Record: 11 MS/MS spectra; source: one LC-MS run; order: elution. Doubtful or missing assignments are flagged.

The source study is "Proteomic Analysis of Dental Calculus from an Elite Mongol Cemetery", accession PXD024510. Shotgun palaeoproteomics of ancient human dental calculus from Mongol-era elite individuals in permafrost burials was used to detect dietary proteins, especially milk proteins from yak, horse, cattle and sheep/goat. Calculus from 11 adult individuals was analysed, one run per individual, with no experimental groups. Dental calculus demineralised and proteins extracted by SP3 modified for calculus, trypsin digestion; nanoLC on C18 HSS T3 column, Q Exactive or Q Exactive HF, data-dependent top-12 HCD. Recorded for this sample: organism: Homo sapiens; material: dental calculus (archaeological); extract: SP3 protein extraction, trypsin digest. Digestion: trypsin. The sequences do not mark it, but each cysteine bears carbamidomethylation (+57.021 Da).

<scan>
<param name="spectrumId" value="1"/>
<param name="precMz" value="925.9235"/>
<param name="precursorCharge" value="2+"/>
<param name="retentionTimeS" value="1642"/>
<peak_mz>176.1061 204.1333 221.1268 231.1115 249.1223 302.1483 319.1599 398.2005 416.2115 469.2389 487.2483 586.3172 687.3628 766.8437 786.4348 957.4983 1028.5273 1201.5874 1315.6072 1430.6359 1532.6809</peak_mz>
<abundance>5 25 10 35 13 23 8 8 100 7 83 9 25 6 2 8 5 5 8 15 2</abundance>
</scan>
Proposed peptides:
  FTATDN(deam)GDAGNVTVAPDGK, 95%
Calculated monoisotopic mass: 1849.8330 Da | Matched intensity: 96% | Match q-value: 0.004
Matched peaks: y2 at 204.1333, a2 at 221.1268, b2-H2O at 231.1115, b2 at 249.1223, b3-H2O at 302.1483, y3 at 319.1599, y4-H2O at 398.2005, y4 at 416.2115, y5-H2O at 469.2389, y5 at 487.2483, y6 at 586.3172, y7 at 687.3628, y8 at 786.4348, y10 at 957.4983, y11 at 1028.5273, y14 at 1315.6072, y15 at 1430.6359, b16 at 1532.6809

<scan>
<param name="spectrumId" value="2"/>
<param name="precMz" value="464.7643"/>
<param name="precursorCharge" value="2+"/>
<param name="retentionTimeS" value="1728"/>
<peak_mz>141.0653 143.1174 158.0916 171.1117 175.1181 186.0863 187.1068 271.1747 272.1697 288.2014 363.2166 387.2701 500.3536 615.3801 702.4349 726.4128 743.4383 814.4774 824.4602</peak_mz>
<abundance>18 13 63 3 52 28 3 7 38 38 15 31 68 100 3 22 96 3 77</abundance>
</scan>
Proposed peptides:
  NAQN(deam)LVLR, 99%
Calculated monoisotopic mass: 927.5138 Da | Matched intensity: 75% | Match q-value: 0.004
Matched peaks: a2 at 158.0916, y1 at 175.1181, b2 at 186.0863, y2-NH3 at 271.1747, y2 at 288.2014, y3 at 387.2701, y4 at 500.3536, y5 at 615.3801, y6-NH3 at 726.4128, y6 at 743.4383, y7 at 814.4774

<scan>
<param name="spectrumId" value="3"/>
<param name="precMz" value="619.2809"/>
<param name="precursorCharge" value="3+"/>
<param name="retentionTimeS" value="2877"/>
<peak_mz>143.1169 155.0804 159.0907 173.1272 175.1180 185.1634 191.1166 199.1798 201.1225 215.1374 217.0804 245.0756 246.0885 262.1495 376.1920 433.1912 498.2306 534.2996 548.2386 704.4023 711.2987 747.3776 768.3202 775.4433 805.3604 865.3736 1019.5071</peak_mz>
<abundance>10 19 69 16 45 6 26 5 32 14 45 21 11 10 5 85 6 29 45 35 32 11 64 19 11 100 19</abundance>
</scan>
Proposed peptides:
  DEN(deam)GKFIWPGYGDNSR, 90%
Calculated monoisotopic mass: 1854.8173 Da | Matched intensity: 70%
Matched peaks: internal-PG at 155.0804, imm. W at 159.0907, y1 at 175.1180, a2 at 217.0804, b2 at 245.0756, y2 at 262.1495, y3 at 376.1920, y8 2+ at 433.1912, y5 at 548.2386, y6 at 711.2987, y7 at 768.3202, b7 at 805.3604, y8 at 865.3736

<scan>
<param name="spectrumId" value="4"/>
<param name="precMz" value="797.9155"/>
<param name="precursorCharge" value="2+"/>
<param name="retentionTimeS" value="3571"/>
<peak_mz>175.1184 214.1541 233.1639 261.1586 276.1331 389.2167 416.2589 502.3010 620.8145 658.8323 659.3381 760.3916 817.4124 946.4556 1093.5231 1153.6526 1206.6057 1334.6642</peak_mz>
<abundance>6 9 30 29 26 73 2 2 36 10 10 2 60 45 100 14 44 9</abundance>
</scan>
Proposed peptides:
  IFQIFEGTN(deam)QIQR, 50%
  IFQIFEGTNQ(deam)IQR, 40%
  IFQIFEGTNQIQ(deam)R, 10%
The peaks do not settle the modification site.
Matched peaks (first sequence): y1 at 175.1184, a2 at 233.1639, b2 at 261.1586, internal-FQ at 276.1331, b3 at 389.2167, y3 at 416.2589, b4 at 502.3010, y11-H2O 2+ at 658.8323, y5 at 659.3381, y6 at 760.3916, y7 at 817.4124, y8 at 946.4556, y9 at 1093.5231, y10 at 1206.6057, y11 at 1334.6642

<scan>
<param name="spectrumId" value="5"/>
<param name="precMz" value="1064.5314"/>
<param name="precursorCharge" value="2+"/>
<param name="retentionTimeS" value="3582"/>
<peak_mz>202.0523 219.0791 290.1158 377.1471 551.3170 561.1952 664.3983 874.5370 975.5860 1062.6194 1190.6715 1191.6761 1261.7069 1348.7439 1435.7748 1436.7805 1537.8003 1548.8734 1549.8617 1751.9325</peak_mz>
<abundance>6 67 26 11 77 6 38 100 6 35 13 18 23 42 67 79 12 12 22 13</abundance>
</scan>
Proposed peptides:
  AM(ox)ASDSISSAQSTPIIGTFVK at M+1, 90%
Calculated monoisotopic mass: 2126.0565 Da | Matched intensity: 92%
Matched peaks: b2 at 219.0791, b3 at 290.1158, b4 at 377.1471, y5 at 551.3170, b6-H2O at 561.1952, y6 at 664.3983, y8 at 874.5370, y9 at 975.5860, y10 at 1062.6194, y11 at 1190.6715, y11 isotope at 1191.6761, y12 at 1261.7069, y13 at 1348.7439, y14 at 1435.7748, y14 isotope at 1436.7805, y15 at 1548.8734

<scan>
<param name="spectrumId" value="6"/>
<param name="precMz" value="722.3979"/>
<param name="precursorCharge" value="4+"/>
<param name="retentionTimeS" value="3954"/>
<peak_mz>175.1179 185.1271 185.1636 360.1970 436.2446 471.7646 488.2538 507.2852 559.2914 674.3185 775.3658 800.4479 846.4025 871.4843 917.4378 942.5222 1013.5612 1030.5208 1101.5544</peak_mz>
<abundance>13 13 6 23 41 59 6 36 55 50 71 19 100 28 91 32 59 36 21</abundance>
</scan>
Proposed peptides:
  IATSLANSIAVKGENEAKITIANSDAQR at M+1, 50%
Matched peaks: y1 at 175.1179, b2 at 185.1271, b9 at 871.4843, b10 at 942.5222

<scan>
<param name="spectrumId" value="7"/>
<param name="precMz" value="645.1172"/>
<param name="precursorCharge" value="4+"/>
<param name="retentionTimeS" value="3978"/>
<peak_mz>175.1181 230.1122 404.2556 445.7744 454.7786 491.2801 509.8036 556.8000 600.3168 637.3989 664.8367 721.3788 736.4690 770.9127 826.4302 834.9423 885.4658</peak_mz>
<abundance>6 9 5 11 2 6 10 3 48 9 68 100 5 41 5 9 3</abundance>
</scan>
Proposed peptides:
  QAKPVIVATQVLESMIQNPRPTR at M+1, 99%
Calculated monoisotopic mass: 2575.4268 Da | Matched intensity: 100% | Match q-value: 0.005
Matched peaks: y1 at 175.1181, internal-TQ at 230.1122, b8 2+ at 404.2556, b9-H2O 2+ at 445.7744, b9 2+ at 454.7786, y8 2+ at 491.2801, b10-H2O 2+ at 509.8036, y9 2+ at 556.8000, y10 2+ at 600.3168, b6 at 637.3989, y11 2+ at 664.8367, y12 2+ at 721.3788, b7 at 736.4690, y13 2+ at 770.9127, y14-NH3 2+ at 826.4302, y14 2+ at 834.9423, y15 2+ at 885.4658

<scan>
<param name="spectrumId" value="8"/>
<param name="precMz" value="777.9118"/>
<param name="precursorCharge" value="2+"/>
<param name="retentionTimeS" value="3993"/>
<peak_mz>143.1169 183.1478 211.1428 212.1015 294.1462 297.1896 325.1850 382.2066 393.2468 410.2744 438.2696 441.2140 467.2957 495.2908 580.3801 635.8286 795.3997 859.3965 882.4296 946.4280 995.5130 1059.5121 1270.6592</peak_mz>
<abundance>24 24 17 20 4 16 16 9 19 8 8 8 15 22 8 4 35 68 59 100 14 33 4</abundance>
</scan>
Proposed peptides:
  GIGGPLLSPSSFFM(ox)K at M+1, 90%
Calculated monoisotopic mass: 1552.7960 Da | Matched intensity: 88% | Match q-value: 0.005
Matched peaks: a2 at 143.1169, internal-PL-CO at 183.1478, internal-PL at 211.1428, internal-GGP at 212.1015, y2 at 294.1462, internal-IGGP at 325.1850, b5 at 382.2066, y3 at 441.2140, a6 at 467.2957, b6 at 495.2908, y7-CH4SO at 795.3997, y7 at 859.3965, y8-CH4SO at 882.4296, y8 at 946.4280, y9-CH4SO at 995.5130, y9 at 1059.5121

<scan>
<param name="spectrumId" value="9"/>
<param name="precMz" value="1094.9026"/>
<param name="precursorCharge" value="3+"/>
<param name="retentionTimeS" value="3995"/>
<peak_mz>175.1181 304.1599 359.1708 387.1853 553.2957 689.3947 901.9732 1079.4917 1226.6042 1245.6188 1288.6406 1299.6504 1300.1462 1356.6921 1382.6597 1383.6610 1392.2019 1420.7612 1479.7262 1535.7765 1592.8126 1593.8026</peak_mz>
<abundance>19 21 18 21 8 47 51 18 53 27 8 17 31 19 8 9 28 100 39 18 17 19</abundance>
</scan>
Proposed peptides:
  GLDTIALFHNYPHPLGPGGAASGFTTPFNIAK at M+1, 60%
Matched peaks: internal-PFN at 359.1708, b4 at 387.1853, b6-H2O at 553.2957, y6 at 689.3947, y19 2+ at 901.9732, b11 at 1245.6188, y25 2+ at 1299.6504, y25 2+ isotope at 1300.1462, b13 at 1479.7262, y16 at 1535.7765, y17 at 1592.8126, y17 isotope at 1593.8026

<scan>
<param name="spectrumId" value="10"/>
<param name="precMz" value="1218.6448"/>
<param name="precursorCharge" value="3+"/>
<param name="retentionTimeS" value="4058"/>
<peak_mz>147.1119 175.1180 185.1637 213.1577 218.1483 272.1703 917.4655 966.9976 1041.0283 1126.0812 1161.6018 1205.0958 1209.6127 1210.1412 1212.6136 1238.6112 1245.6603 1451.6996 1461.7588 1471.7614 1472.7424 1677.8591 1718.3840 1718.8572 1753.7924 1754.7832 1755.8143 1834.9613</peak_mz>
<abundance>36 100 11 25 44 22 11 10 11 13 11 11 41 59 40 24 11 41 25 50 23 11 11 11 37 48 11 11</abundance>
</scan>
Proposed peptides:
  RATNVPLVAEQYEPAHGVFIGASVASEVTAAALDAK at M+1, 50%
  RATN(deam)VPLVAEQYEPAHGVFIGASVASEVTAAALDAK, 5%
The 1 Da shift has two readings: isotope or deamidation.
Matched peaks (first sequence): y1 at 147.1119, y2 at 218.1483, b17 2+ at 917.4655, b18 2+ at 966.9976, prec-NH3 3+ at 1212.6136, y13 at 1245.6603, b13 at 1471.7614, b34 2+ at 1718.3840

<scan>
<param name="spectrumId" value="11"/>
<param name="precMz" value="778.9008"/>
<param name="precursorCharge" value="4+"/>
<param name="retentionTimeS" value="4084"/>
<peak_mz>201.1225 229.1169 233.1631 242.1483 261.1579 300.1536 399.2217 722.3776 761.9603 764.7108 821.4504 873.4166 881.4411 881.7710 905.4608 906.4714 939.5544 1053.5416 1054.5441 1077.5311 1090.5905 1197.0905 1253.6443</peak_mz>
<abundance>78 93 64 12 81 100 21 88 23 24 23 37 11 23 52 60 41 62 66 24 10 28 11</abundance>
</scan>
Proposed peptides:
  DLAVAHIAALDYLAGGRDMAEHVFNVGTGK at M+1, 90%
Calculated monoisotopic mass: 3110.5608 Da | Matched intensity: 51% | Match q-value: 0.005
Matched peaks: a2 at 201.1225, b2 at 229.1169, internal-AVA at 242.1483, b3 at 300.1536, b4 at 399.2217, y7 at 722.3776, y8 at 821.4504, y17 2+ at 873.4166, y25 3+ at 881.4411, y25 3+ isotope at 881.7710, b21 2+ at 1077.5311, b11 at 1090.5905, b12 at 1253.6443